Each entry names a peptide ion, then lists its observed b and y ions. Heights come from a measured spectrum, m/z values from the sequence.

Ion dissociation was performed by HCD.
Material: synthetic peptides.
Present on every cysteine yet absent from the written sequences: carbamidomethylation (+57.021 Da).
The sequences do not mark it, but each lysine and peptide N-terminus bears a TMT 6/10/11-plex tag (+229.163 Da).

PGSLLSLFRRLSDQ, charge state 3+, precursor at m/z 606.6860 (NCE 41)
147.076 / 4.0 y1
384.244 / 18.0 b2
461.249 / 3.0 y7++
471.276 / 71.0 b3
561.307 / 2.0 y9++
584.361 / 100.0 b4
600.869 / 29.0 b9++
617.849 / 2.0 y10++
618.321 / 34.0 y5
674.391 / 3.0 y11++
697.445 / 38.0 b5
717.907 / 3.0 y12++
746.418 / 7.0 y13++
784.477 / 50.0 b6
897.561 / 16.0 b7
1044.629 / 5.0 b8

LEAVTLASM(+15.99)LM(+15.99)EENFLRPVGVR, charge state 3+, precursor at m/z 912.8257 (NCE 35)
175.119 / 100.0 y1
331.209 / 15.4 y3
343.254 / 61.5 b1
472.297 / 76.9 b2
527.330 / 92.3 y5
529.317 / 53.9 y9++
543.334 / 76.9 b3
593.838 / 38.5 y10++
642.402 / 76.9 b4
658.359 / 15.4 y11++
743.450 / 92.3 b5
856.534 / 53.9 b6
927.571 / 61.5 b7
1014.603 / 38.5 b8

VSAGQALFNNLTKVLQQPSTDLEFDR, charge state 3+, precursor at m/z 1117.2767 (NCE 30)
175.119 / 3.0 y1
329.239 / 2.0 b1
679.341 / 3.0 y5
902.030 / 2.0 b13++
951.564 / 3.0 b14++
1008.106 / 2.0 b15++
1072.136 / 2.0 b16++
1079.500 / 3.0 y9
1117.620 / 100.0 b9
1136.165 / 3.0 b17++
1336.245 / 1.0 b21++

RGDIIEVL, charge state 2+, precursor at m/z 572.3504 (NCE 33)
132.102 / 6.0 y1
231.170 / 9.0 y2
336.206 / 5.0 b4++
386.271 / 1.0 b1
392.748 / 12.0 b5++
457.269 / 100.0 b6++
506.803 / 46.0 b7++
558.320 / 4.0 b3
671.404 / 4.0 b4
784.488 / 5.0 b5
913.530 / 19.0 b6
1012.599 / 2.0 b7

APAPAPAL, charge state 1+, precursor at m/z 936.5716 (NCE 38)
203.139 / 5.0 y2
300.192 / 99.0 y3
301.207 / 100.0 b1
371.229 / 10.0 y4
398.260 / 33.0 b2
468.282 / 19.0 y5
469.297 / 68.0 b3
539.319 / 3.0 y6
566.350 / 6.0 b4
636.372 / 5.0 y7
637.387 / 19.0 b5
805.477 / 2.0 b7

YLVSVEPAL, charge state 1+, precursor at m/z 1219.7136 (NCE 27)
300.192 / 4.0 y3
393.234 / 6.0 b1
429.234 / 1.0 y4
506.318 / 13.0 b2
605.386 / 28.0 b3
692.418 / 18.0 b4
791.486 / 26.0 b5
920.529 / 100.0 b6
1017.582 / 3.0 b7
1088.619 / 9.0 b8

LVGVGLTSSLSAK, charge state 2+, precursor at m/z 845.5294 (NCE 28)
343.254 / 99.0 b1
376.276 / 43.0 y1
442.323 / 100.0 b2
447.313 / 23.0 y2
499.344 / 39.0 b3
534.345 / 38.0 y3
598.413 / 91.0 b4
647.429 / 18.0 y4
655.434 / 26.0 b5
674.406 / 12.0 y12++
734.461 / 26.0 y5
768.518 / 35.0 b6
821.493 / 39.0 y6
869.566 / 25.0 b7
922.541 / 47.0 y7
956.598 / 11.0 b8
1035.625 / 13.0 y8
1043.630 / 7.0 b9
1092.646 / 71.0 y9
1156.714 / 15.0 b10
1191.715 / 12.0 y10
1243.746 / 10.0 b11
1248.736 / 60.0 y11
1314.783 / 10.0 b12
1347.804 / 39.0 y12

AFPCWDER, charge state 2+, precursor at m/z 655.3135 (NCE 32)
175.119 / 19.0 y1
301.207 / 21.0 b1
304.162 / 100.0 y2
419.188 / 1.0 y3
431.679 / 1.0 y6++
448.276 / 36.0 b2
605.268 / 2.0 y4
705.359 / 13.0 b4
765.298 / 1.0 y5
862.351 / 20.0 y6
891.438 / 4.0 b5
1006.465 / 60.0 b6
1009.420 / 11.0 y7
1135.508 / 7.0 b7

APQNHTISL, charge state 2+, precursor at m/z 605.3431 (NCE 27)
110.071 / 3.0 immonium H
219.134 / 5.0 y2
301.207 / 5.0 b1
332.218 / 1.0 y3
389.214 / 24.0 b5++
433.266 / 2.0 y4
439.738 / 100.0 b6++
496.280 / 57.0 b7++
526.319 / 3.0 b3
539.796 / 37.0 b8++
570.325 / 3.0 y5
640.362 / 9.0 b4
777.421 / 7.0 b5
878.468 / 2.0 b6
909.479 / 2.0 y8

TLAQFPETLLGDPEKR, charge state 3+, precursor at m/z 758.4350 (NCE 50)
175.119 / 37.0 y1
266.692 / 21.0 y2++
331.218 / 73.0 b1
379.740 / 25.0 y4++
444.302 / 80.0 b2
515.339 / 100.0 b3
532.377 / 48.0 y2
629.372 / 1.0 y9++
643.398 / 80.0 b4
661.419 / 1.0 y3
758.472 / 44.0 y4
790.466 / 17.0 b5
887.519 / 1.0 b6
930.521 / 1.0 y6
1016.561 / 2.0 b7

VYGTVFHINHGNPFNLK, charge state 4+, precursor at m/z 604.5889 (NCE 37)
329.239 / 10.0 b1
376.276 / 87.0 y1
424.266 / 7.0 y5++
466.589 / 14.0 b10+++
485.596 / 14.0 b11+++
489.360 / 52.0 y2
492.302 / 6.0 b2
517.287 / 20.0 b7++
523.611 / 49.0 b12+++
549.323 / 6.0 b3
555.961 / 8.0 b13+++
573.829 / 7.0 b8++
578.327 / 3.0 y8++
603.403 / 100.0 y3
630.851 / 31.0 b9++
635.349 / 4.0 y9++
650.371 / 26.0 b4
699.380 / 10.0 b10++
727.891 / 15.0 b11++
749.440 / 31.0 b5
750.471 / 25.0 y4
784.912 / 60.0 b12++
833.439 / 4.0 b13++
833.954 / 3.0 y12++
847.524 / 15.0 y5
896.508 / 29.0 b6
1033.567 / 11.0 b7
1146.651 / 5.0 b8
1260.694 / 5.0 b9

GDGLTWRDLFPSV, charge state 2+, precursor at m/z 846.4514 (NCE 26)
302.171 / 69.0 y3
402.219 / 77.0 b2
449.239 / 14.0 y4
508.280 / 12.0 b7++
565.793 / 78.0 b8++
572.324 / 11.0 b4
622.335 / 17.0 b9++
673.372 / 10.0 b5
695.869 / 100.0 b10++
744.396 / 20.0 b11++
787.912 / 33.0 b12++
1290.684 / 34.0 y11
1390.732 / 25.0 b10

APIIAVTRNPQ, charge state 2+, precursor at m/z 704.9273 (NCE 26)
147.076 / 2.0 y1
244.129 / 16.0 y2
301.207 / 93.0 b1
358.172 / 4.0 y3
398.260 / 3.0 b2
511.344 / 8.0 b3
514.273 / 3.0 y4
526.345 / 22.0 b8++
554.827 / 7.0 y10++
583.366 / 42.0 b9++
615.321 / 7.0 y5
624.428 / 12.0 b4
631.893 / 8.0 b10++
695.465 / 11.0 b5
714.389 / 7.0 y6
785.426 / 16.0 y7
794.534 / 9.0 b6
895.581 / 4.0 b7
898.510 / 11.0 y8
1051.682 / 3.0 b8
1108.647 / 100.0 y10
1165.725 / 2.0 b9

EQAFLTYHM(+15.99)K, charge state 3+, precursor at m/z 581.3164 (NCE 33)
330.689 / 90.9 y3++
359.213 / 9.1 b1
376.276 / 86.4 y1
412.220 / 31.8 y4++
462.744 / 18.2 y5++
487.271 / 22.7 b2
519.286 / 9.1 y6++
523.311 / 72.7 y2
558.308 / 77.3 b3
610.319 / 40.9 b8++
660.370 / 54.5 y3
683.837 / 9.1 b9++
705.377 / 100.0 b4
818.461 / 59.1 b5
823.433 / 9.1 y4
919.509 / 63.6 b6
924.481 / 9.1 y5
1082.572 / 27.3 b7